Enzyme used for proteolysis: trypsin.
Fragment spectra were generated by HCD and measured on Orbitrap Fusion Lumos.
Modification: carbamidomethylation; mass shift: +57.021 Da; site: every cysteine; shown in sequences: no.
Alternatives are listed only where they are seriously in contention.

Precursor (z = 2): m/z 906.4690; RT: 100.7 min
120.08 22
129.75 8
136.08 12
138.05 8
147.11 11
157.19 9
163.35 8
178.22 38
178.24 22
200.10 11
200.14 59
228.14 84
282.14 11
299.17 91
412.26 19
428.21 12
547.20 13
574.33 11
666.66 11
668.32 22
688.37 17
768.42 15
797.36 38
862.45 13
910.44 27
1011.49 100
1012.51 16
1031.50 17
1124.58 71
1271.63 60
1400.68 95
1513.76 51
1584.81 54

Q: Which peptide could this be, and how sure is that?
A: NIAIEFLTLENEMFK (confidence 0.99)

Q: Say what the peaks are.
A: immonium F (120.08), y1 (147.11), a2 (200.14), b2 (228.14), b3-NH3 (282.14), b3 (299.17), b4 (412.26), y5 (668.32), b6 (688.37), y6 (797.36), y7 (910.44), y8 (1011.49), y9 (1124.58), y10 (1271.63), y11 (1400.68), y12 (1513.76), y13 (1584.81)

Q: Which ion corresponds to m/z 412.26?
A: The peak at m/z 412.26 is assigned to b4, which represents the first 4 residues (NIAI), charge 1+.